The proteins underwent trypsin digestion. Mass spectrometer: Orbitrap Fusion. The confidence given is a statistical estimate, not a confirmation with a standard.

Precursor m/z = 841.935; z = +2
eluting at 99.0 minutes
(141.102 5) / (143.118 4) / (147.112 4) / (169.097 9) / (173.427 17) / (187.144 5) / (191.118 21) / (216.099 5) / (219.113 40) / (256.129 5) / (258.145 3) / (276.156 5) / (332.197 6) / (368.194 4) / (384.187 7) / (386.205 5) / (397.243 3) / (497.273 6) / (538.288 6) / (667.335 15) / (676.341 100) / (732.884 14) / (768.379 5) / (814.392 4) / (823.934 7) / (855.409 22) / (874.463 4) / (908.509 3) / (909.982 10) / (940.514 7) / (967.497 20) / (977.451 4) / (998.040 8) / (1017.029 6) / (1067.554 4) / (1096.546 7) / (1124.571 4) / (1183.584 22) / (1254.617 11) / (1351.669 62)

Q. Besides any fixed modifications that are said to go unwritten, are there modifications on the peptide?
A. Modifications to report: none.

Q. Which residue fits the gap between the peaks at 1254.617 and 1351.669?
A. Observed difference: 97.052. Matching residue: proline (P). Residue mass: 97.053.

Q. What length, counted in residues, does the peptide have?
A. It contains 15 residues.

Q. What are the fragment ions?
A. 147.112 is y1 +K, 276.156 is y2 +E, 538.288 is y4 +YV, 667.335 is y5 +E, 768.379 is y6 +T, 855.409 is y7 +S, 1096.546 is y9 +QL, 1183.584 is y10 +S, 1254.617 is y11 +A, 1351.669 is y12 +P, 676.341 is y12++, 732.884 is y13++ +I, 219.113 is b2 +AF, 332.197 is b3 +I, 258.145 is y2-H2O, 191.118 is a2, 141.102 is int PA-CO, 169.097 is int PA, 216.099 is int SQ, 256.129 is int PAS, 384.187 is int PASQ, 497.273 is int PASQL

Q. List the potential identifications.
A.
1. AFIPASQLSTEYVEK (confidence 99%)